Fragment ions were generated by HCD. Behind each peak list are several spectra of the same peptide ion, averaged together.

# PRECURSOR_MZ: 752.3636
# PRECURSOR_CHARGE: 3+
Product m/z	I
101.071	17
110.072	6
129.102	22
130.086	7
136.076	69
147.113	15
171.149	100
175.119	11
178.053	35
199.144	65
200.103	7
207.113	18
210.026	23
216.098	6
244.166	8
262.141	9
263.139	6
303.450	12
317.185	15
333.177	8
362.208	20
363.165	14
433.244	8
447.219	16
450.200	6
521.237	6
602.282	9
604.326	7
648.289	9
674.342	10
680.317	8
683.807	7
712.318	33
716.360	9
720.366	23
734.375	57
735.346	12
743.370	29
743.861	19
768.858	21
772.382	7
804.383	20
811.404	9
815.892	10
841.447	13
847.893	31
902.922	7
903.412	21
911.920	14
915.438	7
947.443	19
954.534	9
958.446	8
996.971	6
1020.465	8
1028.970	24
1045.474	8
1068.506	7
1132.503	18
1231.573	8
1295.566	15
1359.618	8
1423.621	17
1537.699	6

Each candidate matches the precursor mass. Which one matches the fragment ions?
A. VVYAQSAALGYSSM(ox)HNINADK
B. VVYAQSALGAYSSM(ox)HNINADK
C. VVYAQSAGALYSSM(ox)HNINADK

B: VVYAQSALGAYSSM(ox)HNINADK.

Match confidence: very high
Peak assignments:
101.071	immonium Q
110.072	immonium H
129.102	y1-H2O+
130.086	y1-NH3+
136.076	immonium Y
147.113	y1+
171.149	a2+
199.144	b2+
200.103	internal AQ
216.098	internal QS
262.141	y2+
263.139	internal VY
333.177	y3+
362.208	b3+
363.165	internal YAQ
433.244	b4+
447.219	y4+
450.200	internal YAQS
648.289	y11++
674.342	y6+
680.317	y13-CH4SO++
683.807	y12++
712.318	y13++
768.858	y14++
772.382	y15-CH4SO++
804.383	y15++
811.404	y7+
815.892	y16-CH4SO++
847.893	y16++
902.922	y17-H2O++
903.412	y17-NH3++
911.920	y17++
915.438	y18-CH4SO++
947.443	y18++
958.446	y8+
996.971	y19-CH4SO++
1020.465	y19-NH3++
1028.970	y19++
1045.474	y9+
1068.506	y10-CH4SO+
1132.503	y10+
1231.573	y11-CH4SO+
1295.566	y11+
1359.618	y13-CH4SO+
1423.621	y13+